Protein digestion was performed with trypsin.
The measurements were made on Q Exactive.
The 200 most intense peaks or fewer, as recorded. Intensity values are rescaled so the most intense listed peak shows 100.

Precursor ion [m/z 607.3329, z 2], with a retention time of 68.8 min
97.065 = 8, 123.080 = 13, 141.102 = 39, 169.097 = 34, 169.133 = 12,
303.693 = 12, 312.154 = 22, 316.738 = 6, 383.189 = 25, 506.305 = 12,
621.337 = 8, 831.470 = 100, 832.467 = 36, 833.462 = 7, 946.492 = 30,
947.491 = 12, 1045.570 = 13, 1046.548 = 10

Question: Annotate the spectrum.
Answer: a2 (141.102), b2 (169.097), int PVD (312.154), b4 (383.189), y4 (506.305), y5 (621.337), y7 (831.470), y7 isotope (832.467), y8 (946.492), y8 isotope (947.491), y9 (1045.570)

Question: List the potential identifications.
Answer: APVDPLDALFR
Reliability: 99%

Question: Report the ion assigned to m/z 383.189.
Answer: The ion b4 accounts for m/z 383.189: the first 4 residues (APVD), charge 1+.

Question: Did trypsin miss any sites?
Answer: No site was missed.

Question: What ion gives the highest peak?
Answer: The m/z 831.470 peak is y7, meaning the last 7 residues (PLDALFR), charge 1+.